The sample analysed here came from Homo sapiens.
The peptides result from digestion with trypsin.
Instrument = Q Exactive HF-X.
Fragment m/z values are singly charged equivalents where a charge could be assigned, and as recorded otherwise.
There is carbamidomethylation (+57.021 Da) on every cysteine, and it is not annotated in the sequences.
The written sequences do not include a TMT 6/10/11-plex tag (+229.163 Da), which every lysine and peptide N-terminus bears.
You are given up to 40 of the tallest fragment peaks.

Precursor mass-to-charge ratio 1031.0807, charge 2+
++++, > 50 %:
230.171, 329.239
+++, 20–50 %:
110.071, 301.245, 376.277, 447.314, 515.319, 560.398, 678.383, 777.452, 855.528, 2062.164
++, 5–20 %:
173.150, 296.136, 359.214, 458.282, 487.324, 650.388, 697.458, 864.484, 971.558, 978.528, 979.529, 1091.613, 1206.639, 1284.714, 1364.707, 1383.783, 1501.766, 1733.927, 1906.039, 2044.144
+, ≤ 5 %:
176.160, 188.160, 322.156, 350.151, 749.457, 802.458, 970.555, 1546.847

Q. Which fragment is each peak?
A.
230.171	tag ion
329.239	b1
447.314	y2
515.319	b2
301.245	a1
678.383	b3
376.277	y1
855.528	y6
110.071	Imm-H
777.452	b4
560.398	y3
697.458	y4
1206.639	b8
1284.714	y10
650.388	a3
864.484	b5
1501.766	b11
1364.707	b10
487.324	a2
1091.613	b7
1383.783	y11
978.528	b6
296.136	internal GTH
970.555	y7
350.151	internal WY
1546.847	y12
749.457	a4
322.156	internal WY-CO

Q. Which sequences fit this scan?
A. VWYVSNIDGTHIAK (prob. 99%)

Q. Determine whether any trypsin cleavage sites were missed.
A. None.

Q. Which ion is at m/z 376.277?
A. The ion observed at m/z 376.277 is y1. It represents the last residue (K), charge 1+.

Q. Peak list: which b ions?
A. b1, b2, b3, b4, b5, b6, b7, b8, b10 and b11.

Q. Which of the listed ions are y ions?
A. y1, y2, y3, y4, y6, y7, y10, y11 and y12.